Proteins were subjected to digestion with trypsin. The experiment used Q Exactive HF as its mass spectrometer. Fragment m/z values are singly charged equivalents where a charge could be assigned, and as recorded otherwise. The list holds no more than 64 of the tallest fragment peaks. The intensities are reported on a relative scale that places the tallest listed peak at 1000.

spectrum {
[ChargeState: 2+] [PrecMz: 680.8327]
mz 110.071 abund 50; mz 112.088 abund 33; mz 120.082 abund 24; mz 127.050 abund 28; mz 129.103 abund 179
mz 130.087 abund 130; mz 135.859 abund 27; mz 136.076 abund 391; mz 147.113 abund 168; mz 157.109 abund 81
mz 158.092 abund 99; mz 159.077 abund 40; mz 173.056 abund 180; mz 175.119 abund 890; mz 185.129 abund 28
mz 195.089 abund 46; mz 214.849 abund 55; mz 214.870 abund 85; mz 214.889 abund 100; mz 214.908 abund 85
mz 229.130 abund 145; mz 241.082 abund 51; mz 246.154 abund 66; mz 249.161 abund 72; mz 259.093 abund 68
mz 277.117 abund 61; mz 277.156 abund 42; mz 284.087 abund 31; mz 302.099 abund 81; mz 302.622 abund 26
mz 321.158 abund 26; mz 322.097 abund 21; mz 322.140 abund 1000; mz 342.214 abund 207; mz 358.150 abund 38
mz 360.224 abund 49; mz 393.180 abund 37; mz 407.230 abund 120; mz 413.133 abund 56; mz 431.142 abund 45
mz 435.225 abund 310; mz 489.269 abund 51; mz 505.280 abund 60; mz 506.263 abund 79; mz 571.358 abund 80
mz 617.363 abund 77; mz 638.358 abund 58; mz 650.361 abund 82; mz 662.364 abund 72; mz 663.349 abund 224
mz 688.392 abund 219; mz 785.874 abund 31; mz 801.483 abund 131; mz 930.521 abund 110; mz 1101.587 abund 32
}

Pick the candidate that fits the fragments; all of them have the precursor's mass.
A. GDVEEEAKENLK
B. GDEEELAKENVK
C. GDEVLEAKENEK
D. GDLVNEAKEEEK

Which one? B, GDEEELAKENVK. How many b and y ions match? 2 for A, 10 for B, 3 for C and 2 for D.

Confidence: almost certain, 99%
Fragment annotation: y1-H2O 129.103 | y1-NH3 130.087 | y1 147.113 | b2 173.056 | b3-H2O 284.087 | b3 302.099 | y3-H2O 342.214 | y3 360.224 | b4-H2O 413.133 | b4 431.142 | y4 489.269 | y5 617.363 | y6 688.392 | y7 801.483 | y8 930.521